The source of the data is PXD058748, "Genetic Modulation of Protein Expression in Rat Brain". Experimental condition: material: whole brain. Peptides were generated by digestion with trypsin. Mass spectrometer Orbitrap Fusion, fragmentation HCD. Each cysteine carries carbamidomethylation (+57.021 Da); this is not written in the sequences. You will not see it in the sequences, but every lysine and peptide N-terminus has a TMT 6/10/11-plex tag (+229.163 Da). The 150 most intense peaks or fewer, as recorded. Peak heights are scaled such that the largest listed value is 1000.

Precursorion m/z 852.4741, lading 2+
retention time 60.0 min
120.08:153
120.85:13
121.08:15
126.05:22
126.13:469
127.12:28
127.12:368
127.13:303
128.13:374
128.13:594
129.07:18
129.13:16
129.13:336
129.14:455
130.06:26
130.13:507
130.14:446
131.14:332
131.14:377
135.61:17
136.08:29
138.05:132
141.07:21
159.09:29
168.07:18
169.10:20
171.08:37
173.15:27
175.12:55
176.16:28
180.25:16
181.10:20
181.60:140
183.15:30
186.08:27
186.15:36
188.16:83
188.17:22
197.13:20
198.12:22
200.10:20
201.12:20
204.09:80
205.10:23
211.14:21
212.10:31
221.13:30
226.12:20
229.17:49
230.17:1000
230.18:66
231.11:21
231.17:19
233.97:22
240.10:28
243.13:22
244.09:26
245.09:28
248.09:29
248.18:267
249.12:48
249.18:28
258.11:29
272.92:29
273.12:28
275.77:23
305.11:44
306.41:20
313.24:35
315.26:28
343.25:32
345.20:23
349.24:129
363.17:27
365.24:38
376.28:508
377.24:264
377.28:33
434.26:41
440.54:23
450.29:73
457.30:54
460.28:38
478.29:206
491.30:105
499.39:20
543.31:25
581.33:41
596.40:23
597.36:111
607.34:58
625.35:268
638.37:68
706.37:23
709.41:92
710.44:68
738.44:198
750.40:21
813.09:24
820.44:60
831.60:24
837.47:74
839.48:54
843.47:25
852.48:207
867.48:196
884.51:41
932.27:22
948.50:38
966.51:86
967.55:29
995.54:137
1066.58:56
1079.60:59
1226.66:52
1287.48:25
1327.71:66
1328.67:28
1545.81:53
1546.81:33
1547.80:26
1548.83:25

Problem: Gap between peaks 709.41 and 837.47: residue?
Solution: The gap equals 128.06 and corresponds to glutamine (Q), which has a residue mass of 128.06.

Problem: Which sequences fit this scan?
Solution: FTFLEQAFDK (99%)

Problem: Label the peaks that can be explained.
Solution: 120.08 [immonium F]; 121.08 [immonium F M+1]; 126.13 [reporter ion]; 127.12 [reporter ion]; 127.12 [reporter ion]; 127.13 [reporter ion]; 128.13 [reporter ion]; 128.13 [reporter ion]; 129.13 [reporter ion]; 129.13 [reporter ion]; 129.14 [reporter ion]; 130.13 [reporter ion]; 130.14 [reporter ion]; 131.14 [reporter ion]; 131.14 [reporter ion]; 200.10 [int. QA]; 221.13 [int. TF-CO]; 230.17 [whole tag]; 231.11 [int. TF-H2O]; 231.17 [whole tag M+1]; 240.10 [int. EQ-H2O]; 243.13 [int. LE]; 249.12 [int. TF]; 258.11 [int. EQ]; 349.24 [a(1)]; 376.28 [y(1)]; 377.24 [b(1)]; 377.28 [y(1) M+1]; 450.29 [a(2)]; 460.28 [b(2)-H2O]; 478.29 [b(2)]; 491.30 [y(2)]; 597.36 [a(3)]; 607.34 [b(3)-H2O]; 625.35 [b(3)]; 638.37 [y(3)]; 709.41 [y(4)]; 710.44 [a(4)]; 738.44 [b(4)]; 820.44 [y(5)-NH3]; 837.47 [y(5)]; 839.48 [a(5)]; 843.47 [precursor-H2O++]; 852.48 [precursor++]; 867.48 [b(5)]; 948.50 [y(6)-H2O]; 966.51 [y(6)]; 967.55 [a(6)]; 995.54 [b(6)]; 1066.58 [b(7)]; 1079.60 [y(7)]; 1226.66 [y(8)]; 1327.71 [y(9)]; 1328.67 [b(9)]